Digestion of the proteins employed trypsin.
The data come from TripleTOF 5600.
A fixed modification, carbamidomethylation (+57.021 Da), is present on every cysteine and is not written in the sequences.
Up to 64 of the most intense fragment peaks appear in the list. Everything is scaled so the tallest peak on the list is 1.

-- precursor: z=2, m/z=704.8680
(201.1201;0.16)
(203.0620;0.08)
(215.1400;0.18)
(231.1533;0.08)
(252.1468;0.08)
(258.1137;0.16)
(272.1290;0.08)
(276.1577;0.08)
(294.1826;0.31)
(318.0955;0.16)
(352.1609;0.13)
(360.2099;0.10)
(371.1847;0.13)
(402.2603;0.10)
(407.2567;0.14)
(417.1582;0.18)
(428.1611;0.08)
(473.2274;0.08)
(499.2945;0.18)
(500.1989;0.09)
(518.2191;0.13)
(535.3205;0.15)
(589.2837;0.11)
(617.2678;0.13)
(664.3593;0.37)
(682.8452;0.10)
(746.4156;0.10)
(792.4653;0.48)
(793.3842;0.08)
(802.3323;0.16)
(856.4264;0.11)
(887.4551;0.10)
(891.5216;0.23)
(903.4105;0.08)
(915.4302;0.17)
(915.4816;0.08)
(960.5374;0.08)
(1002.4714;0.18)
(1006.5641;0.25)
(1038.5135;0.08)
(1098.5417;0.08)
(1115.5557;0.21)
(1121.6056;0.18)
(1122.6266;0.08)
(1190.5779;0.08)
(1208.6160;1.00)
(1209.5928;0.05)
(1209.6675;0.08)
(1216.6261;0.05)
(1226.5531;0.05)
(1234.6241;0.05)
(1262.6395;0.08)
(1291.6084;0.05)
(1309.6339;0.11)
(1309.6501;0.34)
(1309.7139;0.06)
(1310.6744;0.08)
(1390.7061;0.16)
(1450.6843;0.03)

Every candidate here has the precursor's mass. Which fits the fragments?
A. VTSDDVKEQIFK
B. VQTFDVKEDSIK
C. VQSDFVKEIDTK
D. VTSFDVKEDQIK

A, VTSDDVKEQIFK. The b and y ions that match come to 15 for A, 2 for B, 2 for C and 5 for D.

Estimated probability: 99%
Marked peaks:
- 294.1826: y2 +FK
- 535.3205: y4 +QI
- 664.3593: y5 +E
- 792.4653: y6 +K
- 891.5216: y7 +V
- 1006.5641: y8 +D
- 1121.6056: y9 +D
- 1208.6160: y10 +S
- 1309.6501: y11 +T
- 201.1201: b2 +VT
- 518.2191: b5 +SDD
- 617.2678: b6 +V
- 1002.4714: b9 +KEQ
- 1115.5557: b10 +I
- 1262.6395: b11 +F
- 500.1989: b5-H2O
- 1098.5417: b10-NH3
- 589.2837: a6
- 1234.6241: a11
- 417.1582: internal-SDDV